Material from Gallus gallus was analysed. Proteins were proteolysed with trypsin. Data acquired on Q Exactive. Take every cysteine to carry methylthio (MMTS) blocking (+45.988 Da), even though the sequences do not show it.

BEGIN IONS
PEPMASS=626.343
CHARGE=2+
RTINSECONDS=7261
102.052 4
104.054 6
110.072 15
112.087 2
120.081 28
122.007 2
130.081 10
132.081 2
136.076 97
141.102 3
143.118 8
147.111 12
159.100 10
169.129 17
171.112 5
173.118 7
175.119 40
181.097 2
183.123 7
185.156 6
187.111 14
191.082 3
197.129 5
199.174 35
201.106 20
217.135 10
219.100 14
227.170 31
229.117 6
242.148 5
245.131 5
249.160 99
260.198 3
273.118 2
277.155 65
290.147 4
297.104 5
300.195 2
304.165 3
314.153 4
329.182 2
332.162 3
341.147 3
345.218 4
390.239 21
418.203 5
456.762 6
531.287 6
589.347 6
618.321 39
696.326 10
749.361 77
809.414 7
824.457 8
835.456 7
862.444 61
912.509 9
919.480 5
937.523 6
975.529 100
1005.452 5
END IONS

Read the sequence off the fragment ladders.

The neutral mass is 1250.671 Da for the 2+ precursor at m/z 626.343.

y series from the C-terminal end, starting value H2O + H+ (19.018):
y1 175.119: +156.101 = R
y2 290.147: +115.028 = D
y3 418.203: +128.056 = Q
y4 531.287: +113.084 = L/I
y5 618.321: +87.034 = S
y6 749.361: +131.040 = M
y7 862.444: +113.083 = L/I
y8 975.529: +113.085 = L/I
From the final y ion to the whole peptide (MH+): 276.15 = a gap that may be L/I + Y (this step gives no order)

Here is the b series, read from the N-terminus and starting from a proton (1.007):
b2 277.155: +276.148 = a gap that may be L/I + Y (this step gives no order)
b3 390.239: +113.084 = L/I

Result: (276.148 Da)LLMSLQDR, incomplete where a mass is shown. Each L may be isoleucine.

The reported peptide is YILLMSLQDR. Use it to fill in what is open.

YI accounts for the 276.148 gap (calc. 276.147).
The peptide's calculated mass is 1250.669 Da.

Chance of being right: 0.99
Annotated peaks: 104.05 -> imm M, 112.09 -> imm R-NH3, 136.08 -> imm Y, 175.12 -> y1, 217.14 -> LM-CO internal, 242.15 -> LQ internal, 245.13 -> LM internal, 249.16 -> a2, 273.12 -> y2-NH3, 277.16 -> b2, 290.15 -> y2, 314.15 -> LMS-H2O internal, 329.18 -> SLQ internal, 332.16 -> LMS internal, 390.24 -> b3, 418.20 -> y3, 531.29 -> y4, 618.32 -> y5, 749.36 -> y6, 862.44 -> y7, 975.53 -> y8